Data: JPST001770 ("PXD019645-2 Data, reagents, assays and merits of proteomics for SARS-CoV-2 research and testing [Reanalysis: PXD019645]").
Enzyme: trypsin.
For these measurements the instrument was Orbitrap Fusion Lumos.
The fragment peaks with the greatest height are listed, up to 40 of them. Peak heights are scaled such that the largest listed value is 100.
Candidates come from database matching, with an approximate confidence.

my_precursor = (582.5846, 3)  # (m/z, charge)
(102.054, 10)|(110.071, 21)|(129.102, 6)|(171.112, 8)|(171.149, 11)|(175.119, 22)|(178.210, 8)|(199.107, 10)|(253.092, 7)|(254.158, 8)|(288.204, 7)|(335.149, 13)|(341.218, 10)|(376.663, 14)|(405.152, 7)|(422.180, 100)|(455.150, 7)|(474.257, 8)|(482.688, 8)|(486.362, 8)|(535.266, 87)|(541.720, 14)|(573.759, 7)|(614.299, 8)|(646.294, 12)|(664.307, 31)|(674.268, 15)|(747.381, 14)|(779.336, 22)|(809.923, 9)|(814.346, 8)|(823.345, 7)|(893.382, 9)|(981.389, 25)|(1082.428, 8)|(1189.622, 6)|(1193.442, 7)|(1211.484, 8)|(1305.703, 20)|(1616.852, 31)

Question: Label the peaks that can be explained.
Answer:
| m/z | ion |
|---|---|
| 422.180 | y3 |
| 535.266 | y4 |
| 664.307 | y5 |
| 175.119 | y1 |
| 779.336 | y6 |
| 110.071 | imm(H) |
| 674.268 | y11++ |
| 541.720 | b10++ |
| 335.149 | y2 |
| 646.294 | y5-H2O |
| 199.107 | b2 |
| 102.054 | imm(E) |
| 893.382 | y7 |
| 1082.428 | b10 |
| 171.112 | a2 |
| 1211.484 | b11 |
| 814.346 | y14-NH3++ |
| 253.092 | int(HD) |
| 455.150 | int(HDSD) |
| 405.152 | y3-NH3 |
| 1193.442 | y10-NH3 |

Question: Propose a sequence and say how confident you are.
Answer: TPSLHDSDNDELSC[Carbamidomethyl]R, high

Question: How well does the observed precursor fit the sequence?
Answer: The computed m/z is 582.5847; the error is therefore -0.2 ppm.

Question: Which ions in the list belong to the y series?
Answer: y1, y2, y3, y4, y5, y6, y7 and y11.

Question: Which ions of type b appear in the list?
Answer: b2, b10 and b11.